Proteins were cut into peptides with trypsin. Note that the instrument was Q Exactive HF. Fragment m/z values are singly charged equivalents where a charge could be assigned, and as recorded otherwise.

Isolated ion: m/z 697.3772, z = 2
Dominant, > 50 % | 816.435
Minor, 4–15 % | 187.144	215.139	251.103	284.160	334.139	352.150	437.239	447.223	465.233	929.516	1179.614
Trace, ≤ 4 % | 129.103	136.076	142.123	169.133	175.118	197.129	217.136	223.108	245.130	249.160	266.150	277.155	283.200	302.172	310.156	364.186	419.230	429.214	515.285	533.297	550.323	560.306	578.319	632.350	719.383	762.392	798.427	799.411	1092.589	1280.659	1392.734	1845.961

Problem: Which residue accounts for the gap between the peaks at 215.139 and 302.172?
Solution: The separation is 87.033, consistent with serine (S) at residue mass 87.032.

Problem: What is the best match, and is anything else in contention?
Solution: ITSYLPSGGPFVR (confidence 0.99)

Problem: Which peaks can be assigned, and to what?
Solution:
mz,ion
816.435,y8
1179.614,y11
465.233,b4
929.516,y9
284.160,b3-H2O
352.150,int TSY
447.223,b4-H2O
437.239,a4
215.139,b2
334.139,int TSY-H2O
187.144,a2
251.103,int SY
1092.589,y10
719.383,y7
136.076,imm Y
364.186,int SYL
223.108,int SY-CO
550.323,a5
197.129,b2-H2O
302.172,b3
175.118,y1
1280.659,y12
632.350,y6
578.319,b5
799.411,y8-NH3
245.130,int PF
249.160,int YL-CO
560.306,b5-H2O
277.155,int YL
798.427,y8-H2O

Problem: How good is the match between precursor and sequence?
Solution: The calculated m/z is 697.3774, so the error is -0.2 ppm.

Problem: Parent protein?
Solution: Biotin carboxylase, chloroplastic (CAC2, O04983), residues 427 to 439; number of other genes with the same peptide: 3.

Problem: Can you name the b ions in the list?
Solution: b2, b3, b4 and b5.

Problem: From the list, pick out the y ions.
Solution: y1, y6, y7, y8, y9, y10, y11 and y12.